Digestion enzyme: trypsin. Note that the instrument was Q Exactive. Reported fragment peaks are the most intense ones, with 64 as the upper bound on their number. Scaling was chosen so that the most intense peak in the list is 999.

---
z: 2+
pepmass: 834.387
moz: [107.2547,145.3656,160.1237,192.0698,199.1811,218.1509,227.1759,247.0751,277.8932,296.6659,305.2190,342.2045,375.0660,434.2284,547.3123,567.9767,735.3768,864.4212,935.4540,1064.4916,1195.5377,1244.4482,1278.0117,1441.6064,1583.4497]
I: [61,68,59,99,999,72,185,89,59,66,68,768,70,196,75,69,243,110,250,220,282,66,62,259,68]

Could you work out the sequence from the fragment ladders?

With a charge of 2+, the precursor at m/z 834.387 amounts to 1666.759 Da as a neutral molecule.

y ladder as read from the C-terminus, with water plus a proton (19.018) as the base:
y2 218.1509: +199.1331 = possibly A + K
y4 434.2284: +216.0775 = possibly C + L/I, or D + T, or E + S
y5 547.3123: +113.0839 = L/I
y7 735.3768: +188.0645 = possibly G + M, or S + T
y8 864.4212: +129.0444 = E
y9 935.4540: +71.0328 = A
y10 1064.4916: +129.0376 = E
y11 1195.5377: +131.0461 = M
y13 1441.6064: +246.0687 = possibly D + M
Remainder from the last y ion to MH+: 226.16 = tentatively L/I + L/I

The b series is read from the N-terminus and starts from a proton (1.007):
b2 227.1759: +226.1686 = tentatively L/I + L/I
b3 342.2045: +115.0286 = D

b 342.2045 plus y 1195.5377 differs from the neutral mass plus two protons by 131.03 = M

Sequence with mass gaps: <226.1686>DMMEAE<188.0645>L<216.0775><199.1331>. Each L may be isoleucine.

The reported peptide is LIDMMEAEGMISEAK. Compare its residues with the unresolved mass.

- LI: calculated 226.168, observed 226.1686
- GM: calculated 188.062, observed 188.0645
- SE: calculated 216.075, observed 216.0775
- AK: calculated 199.132, observed 199.1331
Peptide mass: 1666.762 Da (calculated).

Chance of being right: 0.99
Peaks accounted for: a2 (199.18), y2 (218.15), b2 (227.18), int DM (247.08), b3 (342.20), y4 (434.23), y5 (547.31), y7 (735.38), y8 (864.42), y9 (935.45), y10 (1064.49), y11 (1195.54), y13 (1441.61)